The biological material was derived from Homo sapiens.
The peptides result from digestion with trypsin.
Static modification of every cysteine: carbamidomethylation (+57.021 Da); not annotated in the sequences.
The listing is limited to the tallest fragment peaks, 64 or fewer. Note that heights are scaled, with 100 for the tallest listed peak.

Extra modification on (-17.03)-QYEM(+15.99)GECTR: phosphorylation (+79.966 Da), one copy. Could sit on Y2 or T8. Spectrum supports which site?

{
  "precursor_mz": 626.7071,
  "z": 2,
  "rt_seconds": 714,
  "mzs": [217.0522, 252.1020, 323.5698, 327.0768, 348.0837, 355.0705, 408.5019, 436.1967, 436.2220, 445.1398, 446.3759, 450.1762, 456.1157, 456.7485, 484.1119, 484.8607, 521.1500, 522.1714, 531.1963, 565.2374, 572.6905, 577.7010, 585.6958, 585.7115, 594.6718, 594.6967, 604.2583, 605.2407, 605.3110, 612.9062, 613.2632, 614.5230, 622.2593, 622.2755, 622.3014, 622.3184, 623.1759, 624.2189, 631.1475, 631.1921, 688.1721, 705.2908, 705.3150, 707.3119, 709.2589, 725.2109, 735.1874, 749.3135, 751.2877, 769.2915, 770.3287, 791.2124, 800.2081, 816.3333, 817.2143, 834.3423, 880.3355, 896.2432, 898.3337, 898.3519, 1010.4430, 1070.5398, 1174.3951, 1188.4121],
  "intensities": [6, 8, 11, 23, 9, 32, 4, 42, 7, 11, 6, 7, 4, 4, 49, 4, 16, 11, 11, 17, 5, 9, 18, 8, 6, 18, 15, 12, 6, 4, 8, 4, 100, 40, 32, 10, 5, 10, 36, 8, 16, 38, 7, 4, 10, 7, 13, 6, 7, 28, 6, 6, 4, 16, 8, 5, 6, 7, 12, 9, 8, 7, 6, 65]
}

The residue carrying it is Y2: (-17.03)-QY(+79.97)EM(+15.99)GECTR. Looking at y3 at 436.1967, b3 at 484.1119 and y5 at 622.2593, the match is with Y2, not with T8.

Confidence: 99%
Matched peaks:
436.1967: y3
565.2374: y4
622.2593: y5
769.2915: y6
898.3337: y7
355.0705: b2
484.1119: b3
631.1475: b4
688.1721: b5
817.2143: b6
604.2583: y5-H2O
605.2407: y5-NH3
751.2877: y6-H2O
834.3423: y7-CH4SO
880.3355: y7-H2O
327.0768: a2
456.1157: a3